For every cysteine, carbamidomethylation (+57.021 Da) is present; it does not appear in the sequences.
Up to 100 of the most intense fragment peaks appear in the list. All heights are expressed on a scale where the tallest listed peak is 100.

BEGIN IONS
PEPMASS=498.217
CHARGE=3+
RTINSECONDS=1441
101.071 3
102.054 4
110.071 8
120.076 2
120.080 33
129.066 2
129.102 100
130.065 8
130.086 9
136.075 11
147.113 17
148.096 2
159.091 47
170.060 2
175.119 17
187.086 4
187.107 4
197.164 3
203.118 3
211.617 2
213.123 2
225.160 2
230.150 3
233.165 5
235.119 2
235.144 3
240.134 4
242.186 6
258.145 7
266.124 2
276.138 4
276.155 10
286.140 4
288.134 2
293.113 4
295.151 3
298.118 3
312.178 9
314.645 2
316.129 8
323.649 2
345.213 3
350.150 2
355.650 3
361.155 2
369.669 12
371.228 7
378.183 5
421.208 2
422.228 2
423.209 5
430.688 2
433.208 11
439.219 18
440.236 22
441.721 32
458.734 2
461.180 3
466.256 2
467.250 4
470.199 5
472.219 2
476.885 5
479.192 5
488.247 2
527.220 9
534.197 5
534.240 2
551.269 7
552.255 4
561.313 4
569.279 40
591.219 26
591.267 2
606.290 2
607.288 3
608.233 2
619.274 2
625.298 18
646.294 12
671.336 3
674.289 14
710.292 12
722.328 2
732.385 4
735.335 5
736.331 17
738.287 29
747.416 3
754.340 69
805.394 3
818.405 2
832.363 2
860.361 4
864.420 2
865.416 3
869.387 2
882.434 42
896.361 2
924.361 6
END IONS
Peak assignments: 175.119 is y1 +R, 312.178 is y2 +H, 440.236 is y3 +Q, 569.279 is y4 +E, 378.183 is y5^2+ +W, 534.197 is b4, 591.219 is b5 +G, 738.287 is b6 +F, 924.361 is b7 +W, 295.151 is y2-17, 422.228 is y3-18, 423.209 is y3-17, 551.269 is y4-18, 552.255 is y4-17, 276.138 is y4-18^2+, 369.669 is y5-17^2+, 470.199 is b4-64, 527.220 is b5-64, 674.289 is b6-64, 710.292 is a6, 476.885 is parent-64^3+, 101.071 is Imm-Q, 102.054 is Imm-E, 110.071 is Imm-H, 120.080 is Imm-F, 159.091 is Imm-W
Rank 1: M(ox)RDDGFWEQHR
Probability correct: 99%
Modified residues: oxidation on M1
Matched intensity: 38%
Backbone bonds with an ion: 7 of 10
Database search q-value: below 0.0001
Measured neutral mass: 1491.629 Da
Order not shown by the fragments: M1-D4
Likely also present: IKEWYEK, charge 2, m/z 498.26; its peaks: 147.113 is y1, 242.186 is b2, 276.155 is y2, 371.228 is b3, 439.219 is y3, 625.298 is y4, 754.340 is y5, 882.434 is y6

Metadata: Sample species: Prevotella intermedia ATCC 25611 = DSM 20706. Sample conditions: strain: ATCC 25611; medium: brain-heart infusion and tryptic soy broth with hemin, vitamin K and cysteine; time: 24 h growth. Protease for the digest: trypsin. Instrument used: Orbitrap Fusion Lumos.